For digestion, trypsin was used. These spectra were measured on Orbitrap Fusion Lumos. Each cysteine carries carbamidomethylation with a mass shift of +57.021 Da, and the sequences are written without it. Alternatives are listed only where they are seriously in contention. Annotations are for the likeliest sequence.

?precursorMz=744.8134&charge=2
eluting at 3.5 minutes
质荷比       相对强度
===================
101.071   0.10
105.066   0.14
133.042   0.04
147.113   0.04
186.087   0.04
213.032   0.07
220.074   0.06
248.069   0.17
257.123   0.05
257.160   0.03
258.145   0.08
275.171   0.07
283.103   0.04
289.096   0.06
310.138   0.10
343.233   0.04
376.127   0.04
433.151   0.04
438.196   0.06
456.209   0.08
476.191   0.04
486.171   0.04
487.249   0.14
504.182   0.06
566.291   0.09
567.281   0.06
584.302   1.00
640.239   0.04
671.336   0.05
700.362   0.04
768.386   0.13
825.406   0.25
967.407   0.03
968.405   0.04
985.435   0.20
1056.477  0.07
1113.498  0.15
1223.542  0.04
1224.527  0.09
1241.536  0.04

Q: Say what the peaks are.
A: 101.071 [Imm-Q], 133.042 [Imm-C(cam)], 147.113 [y1], 186.087 [int. QG], 220.074 [a2], 248.069 [b2], 257.123 [int. QGA], 257.160 [y2-H2O], 258.145 [y2-NH3], 275.171 [y2], 289.096 [int. CQ], 310.138 [int. PPD], 376.127 [b3], 433.151 [b4], 438.196 [int. PPDQ], 476.191 [a5], 486.171 [b5-H2O], 487.249 [y4], 504.182 [b5], 566.291 [y5-H2O], 567.281 [y5-NH3], 584.302 [y5], 671.336 [y6], 768.386 [y7], 825.406 [y8], 968.405 [y9-NH3], 985.435 [y9], 1056.477 [y10], 1113.498 [y11], 1223.542 [y12-H2O], 1224.527 [y12-NH3]

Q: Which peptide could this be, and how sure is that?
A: SCQGACGPSPPDQK
Probability: 0.99

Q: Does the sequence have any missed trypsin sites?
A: Zero missed sites.

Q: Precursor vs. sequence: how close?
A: theoretical_mz=744.8139; error=-0.7 ppm.